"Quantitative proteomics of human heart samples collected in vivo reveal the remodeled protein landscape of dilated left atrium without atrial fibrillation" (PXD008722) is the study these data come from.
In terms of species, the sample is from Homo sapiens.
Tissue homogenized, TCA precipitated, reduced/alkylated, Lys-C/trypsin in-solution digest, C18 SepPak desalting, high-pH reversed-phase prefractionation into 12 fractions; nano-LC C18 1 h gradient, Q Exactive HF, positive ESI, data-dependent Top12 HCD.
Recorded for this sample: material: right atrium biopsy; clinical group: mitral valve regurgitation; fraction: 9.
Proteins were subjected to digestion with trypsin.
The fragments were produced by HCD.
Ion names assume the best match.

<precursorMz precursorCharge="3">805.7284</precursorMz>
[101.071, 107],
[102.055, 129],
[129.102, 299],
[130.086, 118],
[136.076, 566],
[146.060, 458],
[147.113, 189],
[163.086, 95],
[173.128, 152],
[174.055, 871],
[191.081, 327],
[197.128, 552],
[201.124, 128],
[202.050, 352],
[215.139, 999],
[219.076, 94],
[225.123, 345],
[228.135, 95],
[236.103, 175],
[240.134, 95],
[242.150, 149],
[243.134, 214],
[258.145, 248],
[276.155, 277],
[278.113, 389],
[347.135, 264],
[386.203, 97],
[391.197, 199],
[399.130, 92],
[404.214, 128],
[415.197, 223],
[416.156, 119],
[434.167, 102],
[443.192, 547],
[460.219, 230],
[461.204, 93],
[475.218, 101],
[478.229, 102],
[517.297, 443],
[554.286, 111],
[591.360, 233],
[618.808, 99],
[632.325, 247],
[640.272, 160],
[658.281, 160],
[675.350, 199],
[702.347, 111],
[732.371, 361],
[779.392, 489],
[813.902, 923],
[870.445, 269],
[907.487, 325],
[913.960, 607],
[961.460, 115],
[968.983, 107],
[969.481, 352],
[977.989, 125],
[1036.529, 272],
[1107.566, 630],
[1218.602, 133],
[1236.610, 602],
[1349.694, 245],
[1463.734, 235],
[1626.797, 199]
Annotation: 147.11 [y1 +K], 276.16 [y2 +E], 404.21 [y3 +Q], 517.30 [y4 +L], 632.33 [y5 +D], 779.39 [y6 +F], 907.49 [y7 +K], 1036.53 [y8 +E], 1107.57 [y9 +A], 554.29 [y9²⁺], 1236.61 [y10 +E], 618.81 [y10²⁺], 1349.69 [y11 +L], 675.35 [y11²⁺], 1463.73 [y12 +N], 732.37 [y12²⁺], 1626.80 [y13 +Y], 813.90 [y13²⁺], 870.45 [y14²⁺ +I], 913.96 [y15²⁺ +S], 977.99 [y16²⁺ +Q], 243.13 [b2 +EL], 461.20 [b3 +W[Dioxidation]], 129.10 [y1-H2O], 130.09 [y1-NH3], 258.15 [y2-H2O], 386.20 [y3-H2O], 1218.60 [y10-H2O], 968.98 [y16-H2O²⁺], 969.48 [y16-NH3²⁺], 225.12 [b2-H2O], 443.19 [b3-H2O], 658.28 [b5-H2O], 102.06 [a1], 215.14 [a2], 173.13 [int(SI-CO)], 201.12 [int(SI)], 228.14 [int(NL)], 242.15 [int(LQ)], 278.11 [int(YN)], 347.14 [int(W[Dioxidation]Q)], 391.20 [int(IYN)], 416.16 [int(W[Dioxidation]QS-H2O)], 434.17 [int(W[Dioxidation]QS)], 460.22 [int(LW[Dioxidation]Q)], 478.23 [int(SIYN)], 101.07 [imm(Q)], 136.08 [imm(Y)]
Sequence: ELW[Dioxidation]QSIYNLEAEKFDLQEK
Reliability: 90%
Precursor error: -0.3 ppm | Cleavages seen: 17 of 18 | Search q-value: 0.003 | From protein: Troponin T, cardiac muscle (TNNT2, P45379) | Order not shown by the fragments: E1-L2